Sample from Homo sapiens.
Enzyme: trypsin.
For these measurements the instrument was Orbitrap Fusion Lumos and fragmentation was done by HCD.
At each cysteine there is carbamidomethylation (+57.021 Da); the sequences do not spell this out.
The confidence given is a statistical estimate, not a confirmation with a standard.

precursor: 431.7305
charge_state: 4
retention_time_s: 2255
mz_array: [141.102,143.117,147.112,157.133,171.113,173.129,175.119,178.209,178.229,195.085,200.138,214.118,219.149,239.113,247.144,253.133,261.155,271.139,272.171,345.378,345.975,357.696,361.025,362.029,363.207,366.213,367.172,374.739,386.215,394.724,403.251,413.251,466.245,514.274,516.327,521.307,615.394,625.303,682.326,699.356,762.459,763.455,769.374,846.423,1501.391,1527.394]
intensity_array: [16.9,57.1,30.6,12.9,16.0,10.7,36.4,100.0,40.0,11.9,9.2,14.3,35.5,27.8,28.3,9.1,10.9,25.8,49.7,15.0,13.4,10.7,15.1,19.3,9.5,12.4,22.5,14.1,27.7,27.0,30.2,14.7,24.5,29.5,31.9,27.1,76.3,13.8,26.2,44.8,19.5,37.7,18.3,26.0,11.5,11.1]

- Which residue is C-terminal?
  Arginine, i.e. R.

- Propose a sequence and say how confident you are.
  1. AVTHQVK[GG]FGQQNPR, probability 0.99

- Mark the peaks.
  - 143.117: a2
- 171.113: b2
- 175.119: y1
- 272.171: y2
- 367.172: int THQ
- 386.215: y3
- 514.274: y4
- 625.303: y5-NH3
- 682.326: y6-NH3
- 699.356: y6
- 846.423: y7